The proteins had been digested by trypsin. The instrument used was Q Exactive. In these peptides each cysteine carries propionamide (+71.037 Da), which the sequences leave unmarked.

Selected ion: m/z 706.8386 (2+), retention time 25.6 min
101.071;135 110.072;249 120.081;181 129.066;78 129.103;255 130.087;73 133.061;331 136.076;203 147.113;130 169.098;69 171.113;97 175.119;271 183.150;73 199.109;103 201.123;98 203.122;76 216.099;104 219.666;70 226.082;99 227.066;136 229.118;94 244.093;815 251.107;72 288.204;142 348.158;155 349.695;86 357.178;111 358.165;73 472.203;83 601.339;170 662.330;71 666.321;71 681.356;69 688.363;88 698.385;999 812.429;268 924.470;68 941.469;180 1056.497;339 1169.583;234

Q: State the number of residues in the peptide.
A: 12 residues long.

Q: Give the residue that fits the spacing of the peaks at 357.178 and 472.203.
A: The two peaks differ by 115.025; this matches aspartate (D), residue mass 115.027.

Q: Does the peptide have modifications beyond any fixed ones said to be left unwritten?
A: No, there is none to report.

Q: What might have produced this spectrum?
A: DQLDENPPSELR
Est. probability: 99%

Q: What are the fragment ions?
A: 101.071 (immonium Q), 175.119 (y1), 201.123 (int LD-CO), 216.099 (a2), 226.082 (b2-H2O), 227.066 (b2-NH3), 229.118 (int LD), 244.093 (b2), 288.204 (y2), 349.695 (y6^2), 357.178 (b3), 358.165 (int LDE), 472.203 (b4), 681.356 (y6-NH3), 698.385 (y6), 812.429 (y7), 941.469 (y8), 1056.497 (y9), 1169.583 (y10)

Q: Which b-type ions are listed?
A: b2, b3 and b4.

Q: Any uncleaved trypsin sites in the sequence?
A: Zero missed sites.

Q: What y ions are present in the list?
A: y1, y2, y6, y7, y8, y9 and y10.